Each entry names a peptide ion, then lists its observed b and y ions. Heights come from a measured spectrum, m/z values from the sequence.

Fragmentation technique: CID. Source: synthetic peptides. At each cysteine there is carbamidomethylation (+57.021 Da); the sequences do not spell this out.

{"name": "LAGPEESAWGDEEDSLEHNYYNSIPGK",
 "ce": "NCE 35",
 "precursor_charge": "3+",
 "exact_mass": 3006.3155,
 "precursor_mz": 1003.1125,
 "peak_list": [[301.19,19,"y3"],[308.18,1,"y6²⁺"],[339.20,1,"b4"],[389.71,1,"y7²⁺"],[414.27,2,"y4"],[468.25,2,"b5"],[471.24,1,"y8²⁺"],[501.30,2,"y5"],[528.26,1,"y9²⁺"],[596.79,9,"y10²⁺"],[597.29,9,"b6"],[615.35,3,"y6"],[661.31,2,"y11²⁺"],[684.32,3,"b7"],[717.85,2,"y12²⁺"],[755.36,6,"b8"],[761.37,14,"y13²⁺"],[778.41,4,"y7"],[818.88,6,"y14²⁺"],[883.41,5,"y15²⁺"],[947.93,11,"y16²⁺"],[976.91,6,"b18²⁺"],[1005.44,1,"y17²⁺"],[1033.93,93,"b19²⁺"],[1033.95,93,"y18²⁺"],[1055.52,7,"y9"],[1113.48,5,"b11"],[1115.46,2,"b20²⁺"],[1126.99,100,"y19²⁺"],[1162.51,56,"y20²⁺"],[1192.57,6,"y10"],[1197.00,10,"b21²⁺"],[1206.02,88,"y21²⁺"],[1242.53,2,"b12"],[1254.02,7,"b22²⁺"],[1270.55,36,"y22²⁺"],[1297.53,7,"b23²⁺"],[1321.62,4,"y11"],[1335.07,12,"y23²⁺"],[1354.08,25,"b24²⁺"],[1371.57,1,"b13"],[1383.59,12,"y24²⁺"],[1402.60,2,"b25²⁺"],[1412.10,37,"y25²⁺"],[1434.70,1,"y12"],[1447.62,4,"y26²⁺"],[1486.60,4,"b14"],[1521.73,3,"y13"],[1573.63,1,"b15"],[1636.76,1,"y14"],[1686.71,1,"b16"],[1765.80,1,"y15"],[1815.76,1,"b17"],[1894.85,1,"y16"],[1952.81,2,"b18"]]}

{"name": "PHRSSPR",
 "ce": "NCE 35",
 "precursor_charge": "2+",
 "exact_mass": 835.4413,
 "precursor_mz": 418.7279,
 "peak_list": [[175.12,13,"y1"],[235.12,20,"b2"],[239.63,1,"b4²⁺"],[272.17,7,"y2"],[283.15,4,"b5²⁺"],[301.67,10,"y5²⁺"],[359.20,5,"y3"],[370.20,20,"y6²⁺"],[391.22,100,"b3"],[446.24,38,"y4"],[478.25,4,"b4"],[565.28,7,"b5"],[602.34,10,"y5"],[662.34,5,"b6"],[739.40,1,"y6"]]}

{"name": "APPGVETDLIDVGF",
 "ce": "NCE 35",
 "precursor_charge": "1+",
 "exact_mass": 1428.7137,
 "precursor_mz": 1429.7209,
 "peak_list": [[422.24,1,"b5"],[437.20,1,"y4"],[550.29,1,"y5"],[551.28,3,"b6"],[652.33,3,"b7"],[663.37,1,"y6"],[767.36,9,"b8"],[778.40,1,"y7"],[879.45,1,"y8"],[880.44,16,"b9"],[993.53,42,"b10"],[1008.49,1,"y9"],[1108.55,40,"b11"],[1164.58,1,"y11"],[1207.62,100,"b12"],[1261.63,14,"y12"],[1264.64,15,"b13"],[1358.68,8,"y13"]]}

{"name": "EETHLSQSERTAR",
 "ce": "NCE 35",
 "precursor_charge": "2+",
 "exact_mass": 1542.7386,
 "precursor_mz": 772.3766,
 "peak_list": [[246.16,1,"y2"],[347.20,13,"y3"],[424.22,1,"y7²⁺"],[497.20,6,"b4"],[503.30,19,"y4"],[521.23,1,"b9²⁺"],[524.28,6,"y9²⁺"],[592.81,22,"y10²⁺"],[610.28,16,"b5"],[632.35,1,"y5"],[643.33,100,"y11²⁺"],[649.80,1,"b11²⁺"],[685.32,7,"b12²⁺"],[697.32,6,"b6"],[707.86,76,"y12²⁺"],[719.38,9,"y6"],[825.37,4,"b7"],[847.44,2,"y7"],[912.41,2,"b8"],[934.47,6,"y8"],[1041.45,13,"b9"],[1047.55,4,"y9"],[1184.61,1,"y10"],[1197.55,2,"b10"],[1298.60,2,"b11"],[1369.63,15,"b12"]]}

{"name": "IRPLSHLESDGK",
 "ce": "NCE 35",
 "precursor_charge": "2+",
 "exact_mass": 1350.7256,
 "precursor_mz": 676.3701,
 "peak_list": [[204.13,14,"y2"],[270.19,20,"b2"],[319.16,5,"y3"],[324.66,1,"y6²⁺"],[352.71,6,"b6²⁺"],[367.25,1,"b3"],[393.19,1,"y7²⁺"],[406.19,29,"y4"],[409.26,5,"b7²⁺"],[436.71,1,"y8²⁺"],[473.78,19,"b8²⁺"],[480.33,10,"b4"],[493.25,1,"y9²⁺"],[517.29,17,"b9²⁺"],[535.24,22,"y5"],[541.78,10,"y10²⁺"],[567.36,18,"b5"],[574.81,62,"b10²⁺"],[603.32,26,"b11²⁺"],[619.83,8,"y11²⁺"],[648.32,24,"y6"],[704.42,25,"b6"],[785.38,11,"y7"],[817.50,42,"b7"],[872.41,11,"y8"],[946.55,66,"b8"],[1033.58,9,"b9"],[1082.55,94,"y10"],[1148.61,100,"b10"],[1205.63,16,"b11"],[1238.65,1,"y11"]]}

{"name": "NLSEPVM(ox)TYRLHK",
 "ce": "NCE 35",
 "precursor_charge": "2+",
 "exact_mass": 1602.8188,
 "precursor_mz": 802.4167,
 "peak_list": [[228.13,5,"b2"],[284.17,6,"y2"],[315.17,5,"b3"],[397.26,7,"y3"],[409.24,5,"y6²⁺"],[444.21,11,"b4"],[532.29,4,"y8²⁺"],[541.26,4,"b5"],[553.36,14,"y4"],[580.82,76,"y9²⁺"],[604.29,16,"b10²⁺"],[640.33,9,"b6"],[645.34,18,"y10²⁺"],[660.83,10,"b11²⁺"],[688.85,53,"y11²⁺"],[716.42,28,"y5"],[729.36,83,"b12²⁺"],[745.40,21,"y12²⁺"],[787.37,22,"b7"],[817.47,20,"y6"],[888.41,9,"b8"],[964.50,21,"y7"],[1051.48,3,"b9"],[1063.57,7,"y8"],[1160.62,100,"y9"],[1207.58,15,"b10"],[1289.67,10,"y10"],[1320.66,29,"b11"],[1376.70,17,"y11"],[1457.72,15,"b12"]]}

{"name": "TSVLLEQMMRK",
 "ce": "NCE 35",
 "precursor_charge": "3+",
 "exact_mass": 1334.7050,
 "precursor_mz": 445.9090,
 "peak_list": [[147.11,1,"y1"],[152.11,1,"y2²⁺"],[189.09,7,"b2"],[217.63,1,"y3²⁺"],[283.15,1,"y4²⁺"],[288.16,3,"b3"],[303.21,1,"y2"],[347.18,2,"y5²⁺"],[401.24,3,"b4"],[411.70,3,"y6²⁺"],[434.25,18,"y3"],[468.24,7,"y7²⁺"],[514.32,1,"b5"],[524.79,22,"y8²⁺"],[565.29,1,"y4"],[574.32,100,"y9²⁺"],[595.31,1,"b10²⁺"],[617.84,20,"y10²⁺"],[643.37,1,"b6"],[693.35,1,"y5"],[771.42,1,"b7"],[822.40,1,"y6"],[902.47,1,"b8"],[935.48,1,"y7"]]}

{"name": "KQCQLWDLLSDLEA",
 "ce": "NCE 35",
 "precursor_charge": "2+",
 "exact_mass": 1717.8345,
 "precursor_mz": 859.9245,
 "peak_list": [[257.16,1,"b2"],[332.18,6,"y3"],[417.19,5,"b3"],[447.21,4,"y4"],[480.22,6,"b7²⁺"],[534.24,14,"y5"],[536.77,2,"b8²⁺"],[545.25,14,"b4"],[593.31,26,"b9²⁺"],[636.82,3,"b10²⁺"],[647.32,15,"y6"],[658.33,68,"b5"],[694.34,40,"b11²⁺"],[750.88,56,"b12²⁺"],[760.41,24,"y7"],[815.40,100,"b13²⁺"],[844.41,43,"b6"],[875.44,6,"y8"],[959.44,18,"b7"],[1061.52,17,"y9"],[1072.52,41,"b8"],[1174.60,5,"y10"],[1185.61,67,"b9"],[1272.64,17,"b10"],[1302.66,2,"y11"],[1387.67,14,"b11"],[1462.69,2,"y12"],[1500.75,16,"b12"],[1590.75,1,"y13"]]}

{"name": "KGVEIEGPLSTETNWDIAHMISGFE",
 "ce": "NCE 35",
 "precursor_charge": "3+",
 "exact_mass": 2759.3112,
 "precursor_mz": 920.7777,
 "peak_list": [[264.16,1,"b5²⁺"],[285.19,1,"b3"],[295.13,2,"y2"],[352.15,2,"y3"],[357.20,1,"b7²⁺"],[414.23,1,"b4"],[439.18,10,"y4"],[446.21,1,"y8²⁺"],[462.26,1,"b9²⁺"],[502.75,1,"y9²⁺"],[505.78,1,"b10²⁺"],[527.32,1,"b5"],[552.27,1,"y5"],[556.30,1,"b11²⁺"],[560.26,1,"y10²⁺"],[620.82,1,"b12²⁺"],[653.30,1,"y11²⁺"],[656.36,1,"b6"],[671.35,1,"b13²⁺"],[683.31,1,"y6"],[710.32,1,"y12²⁺"],[713.38,1,"b7"],[728.37,1,"b14²⁺"],[760.85,1,"y13²⁺"],[820.37,2,"y7"],[821.41,4,"b15²⁺"],[825.37,1,"y14²⁺"],[875.89,1,"y15²⁺"],[878.92,3,"b16²⁺"],[891.40,2,"y8"],[923.52,1,"b9"],[935.47,1,"b17²⁺"],[970.98,2,"b18²⁺"],[1004.49,1,"y9"],[1010.55,1,"b10"],[1024.48,1,"y18²⁺"],[1039.51,4,"b19²⁺"],[1052.99,1,"y19²⁺"],[1105.03,10,"b20²⁺"],[1111.60,1,"b11"],[1117.51,1,"y20²⁺"],[1119.51,2,"y10"],[1161.58,100,"b21²⁺"],[1205.09,32,"b22²⁺"],[1233.60,50,"b23²⁺"],[1238.57,1,"y22²⁺"],[1240.64,1,"b12"],[1305.59,1,"y11"],[1307.14,14,"b24²⁺"],[1341.69,1,"b13"],[1419.64,1,"y12"],[1455.73,1,"b14"],[1520.68,1,"y13"],[1641.81,1,"b15"],[1649.73,1,"y14"],[1750.77,1,"y15"],[1756.84,1,"b16"],[1837.81,1,"y16"],[1940.96,1,"b18"]]}

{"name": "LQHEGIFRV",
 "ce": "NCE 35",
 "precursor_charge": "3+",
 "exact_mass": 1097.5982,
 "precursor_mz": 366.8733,
 "peak_list": [[118.09,2,"y1"],[190.11,1,"b3²⁺"],[211.13,9,"y3²⁺"],[242.15,4,"b2"],[254.63,7,"b4²⁺"],[267.67,7,"y4²⁺"],[274.19,16,"y2"],[283.14,6,"b5²⁺"],[296.18,2,"y5²⁺"],[339.68,8,"b6²⁺"],[360.71,9,"y6²⁺"],[379.21,14,"b3"],[421.26,100,"y3"],[429.24,43,"y7²⁺"],[491.27,3,"b8²⁺"],[493.26,30,"y8²⁺"],[508.25,2,"b4"],[534.34,9,"y4"],[565.27,19,"b5"],[591.36,12,"y5"],[678.36,3,"b6"],[720.40,5,"y6"],[825.43,1,"b7"],[857.46,1,"y7"]]}

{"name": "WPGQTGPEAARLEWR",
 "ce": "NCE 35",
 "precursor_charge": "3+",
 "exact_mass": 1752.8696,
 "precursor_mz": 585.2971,
 "peak_list": [[175.12,1,"y1"],[181.10,1,"y2²⁺"],[284.14,4,"b2"],[302.17,1,"y4²⁺"],[341.16,3,"b3"],[361.20,32,"y2"],[380.22,1,"y5²⁺"],[415.74,3,"y6²⁺"],[451.25,13,"y7²⁺"],[469.22,3,"b4"],[490.24,1,"y3"],[515.78,1,"y8²⁺"],[564.30,13,"y9²⁺"],[570.27,9,"b5"],[576.28,4,"b11²⁺"],[592.81,82,"y10²⁺"],[603.32,1,"y4"],[627.29,1,"b6"],[643.34,56,"y11²⁺"],[697.35,39,"b13²⁺"],[707.37,60,"y12²⁺"],[735.88,71,"y13²⁺"],[759.43,1,"y5"],[784.40,100,"y14²⁺"],[790.39,2,"b14²⁺"],[830.46,1,"y6"],[853.38,4,"b8"],[901.50,1,"y7"],[924.42,1,"b9"],[995.46,1,"b10"]]}